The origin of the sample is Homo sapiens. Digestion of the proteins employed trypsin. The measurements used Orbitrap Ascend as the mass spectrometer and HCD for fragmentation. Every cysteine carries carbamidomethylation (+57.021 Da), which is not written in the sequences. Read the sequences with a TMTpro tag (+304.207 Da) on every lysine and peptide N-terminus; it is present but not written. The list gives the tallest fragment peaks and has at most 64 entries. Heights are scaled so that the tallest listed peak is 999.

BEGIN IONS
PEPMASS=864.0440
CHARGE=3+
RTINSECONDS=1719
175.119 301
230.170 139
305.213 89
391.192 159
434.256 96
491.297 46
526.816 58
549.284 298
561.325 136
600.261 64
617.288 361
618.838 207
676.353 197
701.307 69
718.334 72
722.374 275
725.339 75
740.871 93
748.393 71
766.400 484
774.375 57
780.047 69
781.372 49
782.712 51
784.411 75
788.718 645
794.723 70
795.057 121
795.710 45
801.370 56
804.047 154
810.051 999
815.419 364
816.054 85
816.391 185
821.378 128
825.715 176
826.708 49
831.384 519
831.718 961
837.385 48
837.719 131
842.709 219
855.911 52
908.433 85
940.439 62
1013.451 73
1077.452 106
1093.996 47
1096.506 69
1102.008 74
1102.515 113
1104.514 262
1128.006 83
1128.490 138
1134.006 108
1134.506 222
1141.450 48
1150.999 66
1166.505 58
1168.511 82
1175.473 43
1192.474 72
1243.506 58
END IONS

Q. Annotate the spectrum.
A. 175.119 (y1 +R) | 391.192 (y3 +SE) | 617.288 (y5 +PE) | 718.334 (y6 +T) | 1141.450 (y9 +EM[Oxidation]M[Oxidation]) | 434.256 (b1 +E) | 549.284 (b2 +D) | 491.297 (b3^2+ +K) | 526.816 (b4^2+ +A) | 725.339 (b7^2+ +S[Phospho]DD) | 600.261 (y5-NH3) | 701.307 (y6-NH3) | 801.370 (y7-CH4SO) | 1077.452 (y9-CH4SO) | 1192.474 (y10-CH4SO) | 561.325 (b5-H3PO4^2+) | 618.838 (b6-H3PO4^2+) | 676.353 (b7-H3PO4^2+) | 740.871 (b8-H3PO4^2+) | 831.384 (p-H3PO4^3+) | 842.709 (p-CH4SO^3+) | 305.213 (whole tag) | 831.718 (p-H3PO4^3+ iso1)

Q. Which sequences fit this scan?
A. EDKAS[Phospho]DDEM[Oxidation]M[Oxidation]TPESER
Est. probability: 99%